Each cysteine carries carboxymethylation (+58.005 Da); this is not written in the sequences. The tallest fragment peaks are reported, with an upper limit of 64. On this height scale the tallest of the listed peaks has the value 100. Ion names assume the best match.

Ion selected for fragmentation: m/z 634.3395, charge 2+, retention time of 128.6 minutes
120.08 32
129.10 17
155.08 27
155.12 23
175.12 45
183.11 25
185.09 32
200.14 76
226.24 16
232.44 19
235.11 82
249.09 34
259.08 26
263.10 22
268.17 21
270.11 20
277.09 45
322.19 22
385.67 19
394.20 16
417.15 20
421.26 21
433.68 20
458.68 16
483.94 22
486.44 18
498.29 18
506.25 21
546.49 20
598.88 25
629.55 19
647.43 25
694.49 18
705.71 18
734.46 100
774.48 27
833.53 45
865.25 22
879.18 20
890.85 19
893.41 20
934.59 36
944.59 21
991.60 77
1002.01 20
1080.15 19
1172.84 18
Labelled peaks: 734.46 is y6+ | 991.60 is y9+ | 277.09 is b2+ | 175.12 is y1+ | 833.53 is y7+ | 934.59 is y8+ | 249.09 is a2+ | 120.08 is F immonium | 259.08 is b2-H2O+ | 647.43 is y5+ | 322.19 is y2+ | 421.26 is y3+ | 270.11 is b3-CH4SO+ | 417.15 is b4-H2O+
Likeliest peptide: M[+15.9949]EGTVSLLVFR
Confidence in the match: confident, 99%
Elemental formula: C56H94N14O17S
Mass error: +0.2 ppm
Explained intensity: 41%
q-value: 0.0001

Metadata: organism=Homo sapiens. The sample: material: immortalized podocytes, streptavidin pulldown; treatment: BioID bait Cdc42; genotype: nucleotide-free mutant. Digestion: trypsin. The mass spectrometer used for acquisition was Orbitrap Fusion.